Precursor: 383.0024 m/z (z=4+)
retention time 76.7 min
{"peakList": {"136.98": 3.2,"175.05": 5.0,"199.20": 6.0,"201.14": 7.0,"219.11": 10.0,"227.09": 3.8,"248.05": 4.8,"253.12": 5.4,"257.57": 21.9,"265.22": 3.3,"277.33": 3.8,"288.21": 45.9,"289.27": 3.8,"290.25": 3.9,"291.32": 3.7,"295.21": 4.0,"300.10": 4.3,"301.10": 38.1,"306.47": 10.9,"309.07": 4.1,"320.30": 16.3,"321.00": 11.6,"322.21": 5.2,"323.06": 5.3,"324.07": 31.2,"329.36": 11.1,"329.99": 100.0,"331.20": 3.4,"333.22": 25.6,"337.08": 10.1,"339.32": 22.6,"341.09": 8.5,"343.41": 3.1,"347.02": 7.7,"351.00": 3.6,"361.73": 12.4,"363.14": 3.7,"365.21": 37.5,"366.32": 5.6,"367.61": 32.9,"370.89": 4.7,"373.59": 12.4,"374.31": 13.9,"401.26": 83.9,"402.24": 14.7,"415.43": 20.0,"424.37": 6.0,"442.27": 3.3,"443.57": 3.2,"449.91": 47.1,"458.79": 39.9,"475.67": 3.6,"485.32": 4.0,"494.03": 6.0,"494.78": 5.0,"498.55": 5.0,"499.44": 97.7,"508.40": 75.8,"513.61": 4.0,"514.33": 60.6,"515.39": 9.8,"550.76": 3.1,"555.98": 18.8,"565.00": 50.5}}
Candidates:
  (tmt)-IVHIHSVIILR, probability 99%
Theoretical neutral mass: 1527.9816 Da | Bonds covered: 7 of 10 | Source protein: Lys-63-specific deubiquitinase BRCC36 (BRCC3, P46736) | Residues: 71-81 | Order taken from the database: I1-V2, H3-H5
Matched peaks: [(175.05, "y1"), (288.21, "y2"), (306.47, "b6³⁺"), (339.32, "b7³⁺"), (401.26, "y3"), (402.24, "y3 M+1"), (415.43, "b5²⁺"), (442.27, "b2"), (458.79, "b6²⁺"), (508.40, "b7²⁺"), (514.33, "y4"), (515.39, "y4 M+1"), (555.98, "b8-H2O²⁺"), (565.00, "b8²⁺")]

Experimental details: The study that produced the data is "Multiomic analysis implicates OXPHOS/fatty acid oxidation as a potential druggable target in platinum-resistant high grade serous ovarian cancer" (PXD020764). Sample species: Homo sapiens. The sample: material: cells; health: high grade serous ovarian cancer; extract: acetyl-lysine peptide enrichment (acetylome); multiplexed conditions: cell line pairs (platinum-sensitive and resistant), carboplatin 8 h, 24 h or vehicle, plus bridge channel. Digestion: trypsin. The spectra come from Orbitrap Fusion, and fragmentation was by CID. Low-resolution MS/MS; allow 0.5 m/z on fragment masses.